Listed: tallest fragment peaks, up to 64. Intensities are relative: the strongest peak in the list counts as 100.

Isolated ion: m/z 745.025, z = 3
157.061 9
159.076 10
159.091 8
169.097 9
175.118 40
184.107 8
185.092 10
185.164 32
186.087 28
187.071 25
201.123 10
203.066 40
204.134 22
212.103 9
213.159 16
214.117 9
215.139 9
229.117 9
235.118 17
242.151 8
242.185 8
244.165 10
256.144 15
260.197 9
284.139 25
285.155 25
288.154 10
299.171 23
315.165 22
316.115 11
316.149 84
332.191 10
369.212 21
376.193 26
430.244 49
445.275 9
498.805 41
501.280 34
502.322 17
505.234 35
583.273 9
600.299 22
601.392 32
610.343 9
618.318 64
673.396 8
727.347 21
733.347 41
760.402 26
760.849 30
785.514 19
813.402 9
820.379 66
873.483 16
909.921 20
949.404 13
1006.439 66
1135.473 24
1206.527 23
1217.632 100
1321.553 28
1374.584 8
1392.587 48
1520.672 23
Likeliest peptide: SDLVNAIKADAEGESDLENSR - confident
Modifications: none
Theoretical neutral mass: 2232.0506 Da
Share of listed intensity explained: 62%
Bond coverage: 17 of 20
Taxon: Homo sapiens
Precursor neutral mass: 2232.053 Da
Annotated peaks:
157.061 9 unassigned
159.076 10 AD-CO internal
159.091 8 unassigned
169.097 9 unassigned
175.118 40 y1
184.107 8 unassigned
185.092 10 unassigned
185.164 32 LV-CO internal
186.087 28 NA internal
187.071 25 AD internal
201.123 10 DL-CO internal
203.066 40 b2
204.134 22 unassigned
212.103 9 unassigned
213.159 16 LV internal
214.117 9 VN internal
215.139 9 unassigned
229.117 9 DL internal
235.118 17 unassigned
242.151 8 unassigned
242.185 8 IK internal
244.165 10 unassigned
256.144 15 unassigned
260.197 9 unassigned
284.139 25 unassigned
285.155 25 VNA internal
288.154 10 a3
299.171 23 NAI internal
315.165 22 KAD internal
316.115 11 DAE internal
316.149 84 b3
332.191 10 unassigned
369.212 21 unassigned
376.193 26 y3
430.244 49 unassigned
445.275 9 unassigned
498.805 41 unassigned
501.280 34 unassigned
502.322 17 unassigned
505.234 35 y4
583.273 9 b6-NH3
600.299 22 b6
601.392 32 unassigned
610.343 9 unassigned
618.318 64 y5
673.396 8 unassigned
727.347 21 unassigned
733.347 41 y6
760.402 26 unassigned
760.849 30 y14^2
785.514 19 unassigned
813.402 9 unassigned
820.379 66 y7
873.483 16 unassigned
909.921 20 y17^2
949.404 13 y8
1006.439 66 y9
1135.473 24 y10
1206.527 23 y11
1217.632 100 unassigned
1321.553 28 y12
1374.584 8 y13-H2O
1392.587 48 y13
1520.672 23 y14

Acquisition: The sample originates from Homo sapiens. Sample conditions: clinical group: rheumatoid arthritis; material: CD56+ NK cells; method: LC-MS/MS Q Exactive. Fragmentation mode: HCD.